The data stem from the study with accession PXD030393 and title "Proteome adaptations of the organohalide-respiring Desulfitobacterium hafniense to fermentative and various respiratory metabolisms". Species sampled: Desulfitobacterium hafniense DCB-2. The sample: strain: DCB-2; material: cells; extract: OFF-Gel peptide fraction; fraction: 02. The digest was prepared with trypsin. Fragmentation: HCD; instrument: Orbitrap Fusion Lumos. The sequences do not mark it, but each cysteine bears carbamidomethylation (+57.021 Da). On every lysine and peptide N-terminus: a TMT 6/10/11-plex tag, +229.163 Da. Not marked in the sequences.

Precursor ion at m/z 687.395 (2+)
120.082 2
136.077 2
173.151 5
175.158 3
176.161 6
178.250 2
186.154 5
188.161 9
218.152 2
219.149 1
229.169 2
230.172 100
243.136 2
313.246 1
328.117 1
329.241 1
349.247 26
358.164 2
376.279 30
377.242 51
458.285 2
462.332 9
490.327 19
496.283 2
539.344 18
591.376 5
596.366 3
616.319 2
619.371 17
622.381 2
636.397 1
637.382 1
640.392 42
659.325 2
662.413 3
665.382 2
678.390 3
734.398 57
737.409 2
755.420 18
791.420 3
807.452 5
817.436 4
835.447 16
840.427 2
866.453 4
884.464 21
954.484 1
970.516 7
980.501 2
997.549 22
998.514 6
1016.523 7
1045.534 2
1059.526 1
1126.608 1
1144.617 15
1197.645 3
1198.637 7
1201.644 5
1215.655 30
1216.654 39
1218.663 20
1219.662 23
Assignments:
120.082 immonium F
136.077 immonium Y
230.172 cleaved tag
243.136 int(IE)
349.247 a1
358.164 int(IED)
376.279 y1
377.242 b1
462.332 a2
490.327 b2
539.344 y2
591.376 a3
619.371 b3
622.381 y3-H2O
640.392 y3
678.390 prec-H2O 2+
734.398 b4
737.409 y4-H2O
755.420 y4
807.452 a5
817.436 b5-H2O
835.447 b5
866.453 y5-H2O
884.464 y5
970.516 a6
980.501 b6-H2O
997.549 y6
998.514 b6
Peptide: FIEDTYK
Conf.: 0.99
Calculated mass: 1372.7644 Da | Intensity explained: 70% | From protein: Lipoprotein (Dhaf_1485, B8FP12) | Protein's organism: Desulfitobacterium hafniense | Precursor neutral mass: 1372.775 Da | Order taken from the database: none